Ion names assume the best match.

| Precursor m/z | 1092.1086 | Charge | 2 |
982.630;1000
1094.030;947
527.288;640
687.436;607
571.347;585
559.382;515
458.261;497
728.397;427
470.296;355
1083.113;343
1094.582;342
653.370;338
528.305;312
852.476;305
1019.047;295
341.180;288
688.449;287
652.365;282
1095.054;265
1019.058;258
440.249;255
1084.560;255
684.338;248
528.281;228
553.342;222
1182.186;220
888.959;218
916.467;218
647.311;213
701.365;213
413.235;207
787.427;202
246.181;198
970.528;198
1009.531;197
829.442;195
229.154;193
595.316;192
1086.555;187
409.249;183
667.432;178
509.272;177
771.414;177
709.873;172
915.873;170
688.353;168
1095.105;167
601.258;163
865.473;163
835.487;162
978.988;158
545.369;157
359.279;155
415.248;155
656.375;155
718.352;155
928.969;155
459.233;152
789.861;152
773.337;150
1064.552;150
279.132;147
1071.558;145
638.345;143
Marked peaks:
y2	246.181
y5	559.382
y7	687.436
y10	982.630
b5	458.261
b6	571.347
b8	787.427
b9	916.467
y2-NH3	229.154
b4-H2O	341.180
b5-H2O	440.249
b6-H2O	553.342
prec-H2O^2	1083.113
Assignment: VTGTVISEEDGLPVVGASILVK 90%
Mods: none
Calculated mass: 2182.2097 Da
Precursor error: -3.2 ppm
Cleavages seen: 8 of 21
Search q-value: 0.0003
Neutral mass: 2182.203 Da
Stretches of unproven order: V1-V5, S7-E8, D10-L12, P13-V15, G16-A17, S18-L20, V21-K22

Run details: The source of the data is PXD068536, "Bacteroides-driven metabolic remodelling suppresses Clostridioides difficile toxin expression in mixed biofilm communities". Origin (species): Phocaeicola dorei CL02T00C15. The study asks how Bacteroides species change Clostridioides difficile toxin expression in mixed biofilms. Proteomics compares Phocaeicola (Bacteroides) dorei biofilms grown alone with biofilms co-cultured with C. difficile, three biological replicates each. Conditions of this sample: strain: CL02T00C15; medium: SAB+ broth. The proteins underwent trypsin digestion. MS instrument: timsTOF Pro.